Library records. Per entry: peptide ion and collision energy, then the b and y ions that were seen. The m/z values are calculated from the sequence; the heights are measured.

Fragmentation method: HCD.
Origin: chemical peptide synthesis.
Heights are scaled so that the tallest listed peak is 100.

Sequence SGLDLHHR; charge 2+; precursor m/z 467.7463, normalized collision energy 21
175.119 / 88 [y1]
312.178 / 62 [y2]
339.178 / 48 [y5++]
373.172 / 60 [b4]
395.720 / 77 [y6++]
424.230 / 37 [y7++]
449.237 / 80 [y3]
486.256 / 39 [b5]
562.321 / 100 [y4]
623.315 / 52 [b6]
677.348 / 57 [y5]
760.374 / 52 [b7]

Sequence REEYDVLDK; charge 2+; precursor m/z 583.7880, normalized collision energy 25
147.113 / 61 [y1]
262.140 / 87 [y2]
286.151 / 2 [b2]
347.146 / 3 [b5++]
375.224 / 26 [y3]
396.680 / 4 [b6++]
415.194 / 8 [b3]
453.222 / 2 [b7++]
474.292 / 63 [y4]
510.735 / 1 [b8++]
578.257 / 4 [b4]
589.319 / 3 [y5]
693.284 / 100 [b5]
752.383 / 5 [y6]
792.352 / 64 [b6]
881.425 / 2 [y7]
905.436 / 71 [b7]
1010.468 / 3 [y8]
1020.463 / 76 [b8]

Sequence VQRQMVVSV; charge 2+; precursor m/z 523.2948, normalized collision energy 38
118.086 / 37 [y1]
205.118 / 85 [y2]
228.134 / 6 [b2]
256.651 / 6 [b4++]
304.187 / 2 [y3]
322.171 / 12 [b5++]
371.705 / 3 [b6++]
384.235 / 13 [b3]
512.294 / 21 [b4]
643.334 / 80 [b5]
742.403 / 100 [b6]
818.455 / 4 [y7]
841.471 / 35 [b7]
928.503 / 5 [b8]
946.514 / 3 [y8]

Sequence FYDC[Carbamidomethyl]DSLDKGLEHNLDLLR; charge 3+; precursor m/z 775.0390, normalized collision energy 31
175.119 / 24 [y1]
288.203 / 3 [y2]
311.139 / 30 [b2]
401.287 / 37 [y3]
426.166 / 22 [b3]
440.754 / 23 [y7++]
505.275 / 4 [y8++]
516.314 / 12 [y4]
590.328 / 9 [y10++]
629.398 / 14 [y5]
654.375 / 34 [y11++]
701.224 / 4 [b5]
711.889 / 19 [y12++]
743.441 / 31 [y6]
768.431 / 15 [y13++]
790.838 / 3 [b13++]
811.947 / 42 [y14++]
847.859 / 5 [b14++]
869.460 / 27 [y15++]
880.500 / 22 [y7]
949.475 / 37 [y16++]
961.915 / 5 [b16++]
1006.989 / 100 [y17++]
1009.543 / 13 [y8]
1018.457 / 3 [b17++]
1088.521 / 18 [y18++]
1122.627 / 5 [y9]
1179.648 / 20 [y10]
1307.743 / 7 [y11]
1422.770 / 5 [y12]

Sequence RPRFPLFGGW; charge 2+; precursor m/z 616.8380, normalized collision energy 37
205.097 / 100 [y1]
254.161 / 18 [b2]
262.119 / 70 [y2]
319.140 / 18 [y3]
327.695 / 6 [b5++]
384.237 / 14 [b6++]
410.262 / 8 [b3]
457.772 / 16 [b7++]
466.208 / 11 [y4]
486.282 / 10 [b8++]
514.793 / 28 [b9++]
557.331 / 5 [b4]
676.345 / 16 [y6]
767.468 / 5 [b6]
823.414 / 7 [y7]
979.515 / 11 [y8]
1028.579 / 5 [b9]
1076.568 / 52 [y9]

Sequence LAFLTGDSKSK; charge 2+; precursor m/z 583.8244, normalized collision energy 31
147.113 / 27 [y1]
185.128 / 47 [b2]
234.145 / 11 [y2]
332.197 / 57 [b3]
418.230 / 6 [y8++]
445.281 / 5 [b4]
449.272 / 12 [y4]
491.764 / 42 [y9++]
527.282 / 23 [y10++]
564.299 / 7 [y5]
621.320 / 48 [y6]
722.368 / 100 [y7]
835.452 / 47 [y8]
982.520 / 41 [y9]
1053.557 / 10 [y10]

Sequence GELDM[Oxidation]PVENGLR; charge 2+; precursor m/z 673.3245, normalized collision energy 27
175.119 / 3 [y1]
187.071 / 13 [b2]
288.203 / 1 [y2]
300.155 / 5 [b3]
345.224 / 4 [y3]
392.719 / 6 [y7++]
415.182 / 8 [b4]
459.267 / 8 [y4]
466.237 / 15 [y8++]
523.750 / 5 [y9++]
562.218 / 14 [b5]
580.292 / 14 [y10++]
588.310 / 13 [y5]
644.814 / 1 [y11++]
659.271 / 1 [b6]
687.378 / 4 [y6]
758.339 / 2 [b7]
784.431 / 100 [y7]
887.382 / 1 [b8]
931.467 / 13 [y8]
1001.424 / 1 [b9]
1046.494 / 16 [y9]
1159.578 / 3 [y10]
1171.530 / 1 [b11]